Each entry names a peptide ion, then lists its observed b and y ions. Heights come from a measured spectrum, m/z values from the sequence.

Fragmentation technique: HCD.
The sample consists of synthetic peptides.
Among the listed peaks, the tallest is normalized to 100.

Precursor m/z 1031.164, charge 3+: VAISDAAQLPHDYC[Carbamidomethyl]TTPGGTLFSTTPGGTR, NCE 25
171.113=18 (b2)
175.119=4 (y1)
284.197=10 (b3)
371.229=4 (b4)
390.210=2 (y4)
486.256=8 (b5)
487.262=48 (y5)
557.293=9 (b6)
588.310=16 (y6)
628.330=9 (b7)
674.846=100 (y14^2)
689.358=15 (y7)
691.341=2 (b13^2)
725.370=13 (y15^2)
756.389=17 (b8)
771.356=6 (b14^2)
776.390=46 (y8)
869.473=19 (b9)
872.404=4 (b16^2)
923.458=56 (y9)
977.952=2 (b19^2)
1036.542=17 (y10)
1112.010=16 (y21^2)
1137.590=6 (y11)
1168.552=6 (y22^2)
1194.611=6 (y12)
1232.582=5 (y23^2)
1251.633=9 (y13)
1268.100=5 (y24^2)
1303.619=4 (y25^2)
1348.686=72 (y14)
1381.675=5 (b13)
1404.648=7 (y27^2)
1449.733=6 (y15)
1541.705=4 (b14)
1642.753=3 (b15)
1743.801=13 (b16)

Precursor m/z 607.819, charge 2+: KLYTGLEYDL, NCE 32
132.102=82 (y1)
242.186=3 (b2)
247.129=66 (y2)
405.250=17 (b3)
410.192=9 (y3)
506.297=15 (b4)
563.319=22 (b5)
676.403=66 (b6)
805.445=100 (b7)
968.509=35 (b8)
1083.536=73 (b9)

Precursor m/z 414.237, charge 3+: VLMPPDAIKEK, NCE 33
147.113=17 (y1)
213.160=38 (b2)
276.155=14 (y2)
294.689=1 (y5^2)
344.200=1 (b3)
352.203=1 (y6^2)
400.729=36 (y7^2)
404.250=20 (y3)
441.253=2 (b4)
449.256=100 (y8^2)
514.776=1 (y9^2)
517.334=6 (y4)
588.372=17 (y5)
703.398=13 (y6)
800.451=71 (y7)
897.504=25 (y8)

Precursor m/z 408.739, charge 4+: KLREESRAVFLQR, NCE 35
175.119=15 (y1)
208.634=1 (y3^2)
242.186=1 (b2)
282.169=1 (y4^2)
300.507=1 (b7^3)
303.178=17 (y2)
357.209=1 (b9^3)
372.206=1 (b6^2)
406.231=1 (b10^3)
416.262=14 (y3)
445.272=1 (y7^2)
450.257=1 (b7^2)
464.257=8 (y11^3)
485.775=1 (b8^2)
486.612=1 (b12^3)
488.788=13 (y8^2)
501.951=100 (y12^3)
535.309=2 (b9^2)
553.309=2 (y9^2)
563.330=8 (y4)
608.844=2 (b10^2)
617.831=4 (y10^2)
656.373=1 (b5)
662.398=2 (y5)
733.436=2 (y6)
743.405=1 (b6)

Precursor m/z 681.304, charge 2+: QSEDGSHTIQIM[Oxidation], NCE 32
166.053=100 (y1)
216.098=5 (b2)
279.137=51 (y2)
345.140=2 (b3)
407.196=6 (y3)
421.667=2 (b8^2)
542.239=3 (b10^2)
741.280=4 (b7)
758.387=2 (y6)
842.328=6 (b8)
955.412=15 (b9)
1017.467=2 (y9)
1083.470=9 (b10)
1146.510=2 (y10)
1196.554=2 (b11)

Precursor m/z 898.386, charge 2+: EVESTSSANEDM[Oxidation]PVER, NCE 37
175.119=59 (y1)
229.118=60 (b2)
304.162=23 (y2)
358.161=18 (b3)
500.283=100 (y4)
647.318=34 (y5)
762.345=21 (y6)
1005.431=25 (y8)
1076.468=16 (y9)
1163.500=18 (y10)
1250.532=13 (y11)

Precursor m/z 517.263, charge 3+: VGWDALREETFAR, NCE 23
157.097=10 (b2)
175.119=1 (y1)
246.156=1 (y2)
343.176=3 (b3)
393.224=1 (y3)
399.716=1 (b7^2)
454.733=3 (y7^2)
458.203=2 (b4)
464.238=1 (b8^2)
494.272=2 (y4)
511.275=8 (y8^2)
528.759=1 (b9^2)
529.241=1 (b5)
546.793=12 (y9^2)
579.283=1 (b10^2)
604.307=35 (y10^2)
623.315=1 (y5)
642.325=1 (b6)
688.336=1 (b12^2)
697.347=52 (y11^2)
725.857=100 (y12^2)
752.357=1 (y6)

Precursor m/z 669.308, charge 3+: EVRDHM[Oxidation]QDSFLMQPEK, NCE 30
147.113=30 (y1)
276.155=11 (y2)
319.156=27 (b5^2)
373.208=100 (y3)
392.674=20 (b6^2)
456.703=9 (b7^2)
500.246=10 (b4)
501.267=14 (y4)
514.217=26 (b8^2)
557.733=27 (b9^2)
631.267=28 (b10^2)
632.307=26 (y5)
637.305=61 (b5)
685.310=5 (y11^2)
687.809=38 (b11^2)
745.391=21 (y6)
753.329=23 (b12^2)
753.839=17 (y12^2)
784.341=4 (b6)
817.359=26 (b13^2)
889.403=7 (y14^2)
892.460=13 (y7)
930.406=5 (b15^2)
979.492=32 (y8)
1094.519=24 (y9)
1222.577=9 (y10)